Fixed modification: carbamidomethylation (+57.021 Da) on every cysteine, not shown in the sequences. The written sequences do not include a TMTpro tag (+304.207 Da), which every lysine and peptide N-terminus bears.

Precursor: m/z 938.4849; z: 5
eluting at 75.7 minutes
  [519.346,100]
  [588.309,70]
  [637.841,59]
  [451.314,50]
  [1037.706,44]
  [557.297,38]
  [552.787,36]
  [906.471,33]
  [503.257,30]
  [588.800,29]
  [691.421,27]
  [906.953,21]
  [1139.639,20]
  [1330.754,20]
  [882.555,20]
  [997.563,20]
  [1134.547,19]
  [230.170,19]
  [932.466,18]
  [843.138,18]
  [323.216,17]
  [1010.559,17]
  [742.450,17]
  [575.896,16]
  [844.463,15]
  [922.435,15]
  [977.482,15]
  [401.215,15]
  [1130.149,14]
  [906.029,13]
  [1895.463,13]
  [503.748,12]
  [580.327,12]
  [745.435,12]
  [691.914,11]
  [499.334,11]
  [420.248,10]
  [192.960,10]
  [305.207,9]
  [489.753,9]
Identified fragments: 451.314 = y1 +K | 1037.706 = y4 +PGK | 519.346 = y4++ | 575.896 = y5++ +I | 691.421 = y7++ +CA | 420.248 = b1 +D | 557.297 = b2 +H | 401.215 = b4++ +PF | 503.257 = b6++ +GF | 552.787 = b7++ +V | 588.309 = b8++ +A | 637.841 = b9++ +V
Likeliest peptide: DHPFGFVAVPTKNPDGTMNLMNWECAIPGKK
Probability correct: 0.90
Modified residues: only the fixed ones; Chemical formula: C187[13C]28H335N45[15N]8O56S3; Monoisotopic mass: 4687.4860 Da; Error: -20.9 ppm; Intensity explained: 52%; Backbone bonds with an ion: 11 of 30; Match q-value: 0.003; Order taken from the database: P3-F4, G5-F6, P10-E24, C25-A26, P28-K30

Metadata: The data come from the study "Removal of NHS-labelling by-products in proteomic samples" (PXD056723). Organisms in this study: Homo sapiens and Bos taurus. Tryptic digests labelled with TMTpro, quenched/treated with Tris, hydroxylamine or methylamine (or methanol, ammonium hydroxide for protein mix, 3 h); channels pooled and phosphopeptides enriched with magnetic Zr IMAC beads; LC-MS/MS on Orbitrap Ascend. The proteins had been digested by trypsin. The instrument in this experiment was Orbitrap Ascend; ions were fragmented by HCD.